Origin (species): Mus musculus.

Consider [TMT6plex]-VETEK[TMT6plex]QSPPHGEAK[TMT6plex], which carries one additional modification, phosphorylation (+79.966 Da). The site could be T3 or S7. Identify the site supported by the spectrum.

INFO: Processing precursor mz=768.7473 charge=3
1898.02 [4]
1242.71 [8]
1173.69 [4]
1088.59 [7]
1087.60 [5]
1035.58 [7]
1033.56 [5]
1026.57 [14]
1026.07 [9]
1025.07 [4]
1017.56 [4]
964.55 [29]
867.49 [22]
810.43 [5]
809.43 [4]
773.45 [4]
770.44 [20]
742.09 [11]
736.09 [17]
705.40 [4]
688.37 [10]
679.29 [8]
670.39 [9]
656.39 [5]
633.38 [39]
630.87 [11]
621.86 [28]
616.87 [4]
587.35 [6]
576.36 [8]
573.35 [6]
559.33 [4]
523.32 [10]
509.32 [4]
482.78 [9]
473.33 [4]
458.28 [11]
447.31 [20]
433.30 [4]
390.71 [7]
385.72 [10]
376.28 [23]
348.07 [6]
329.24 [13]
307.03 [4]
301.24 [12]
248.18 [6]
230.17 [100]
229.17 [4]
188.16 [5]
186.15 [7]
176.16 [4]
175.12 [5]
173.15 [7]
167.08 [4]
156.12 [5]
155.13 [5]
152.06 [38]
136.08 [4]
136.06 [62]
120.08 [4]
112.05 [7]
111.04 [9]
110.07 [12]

The site is S7, and the peptide is written [TMT6plex]-VETEK[TMT6plex]QS[Phospho]PPHGEAK[TMT6plex]. S7, not T3, is consistent with b5 2+ at 523.32, b6 2+ at 587.35 and b4 at 688.37.

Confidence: secure
Peaks accounted for: 230.17 cleaved tag, 633.38 y4, 964.55 y7, 621.86 b7-H3PO4 2+, 376.28 y1, 867.49 y6, 770.44 y5, 447.31 y2, 736.09 precursor-H3PO4 3+, 329.24 b1, 110.07 imm. H, 301.24 a1, 458.28 b2, 385.72 y5 2+, 688.37 b4, 523.32 b5 2+, 482.78 y7 2+, 670.39 b8-H3PO4 2+, 576.36 y3, 1242.71 b7-H3PO4, 587.35 b6 2+, 1033.56 y8-H3PO4, 559.33 b3, 1173.69 b6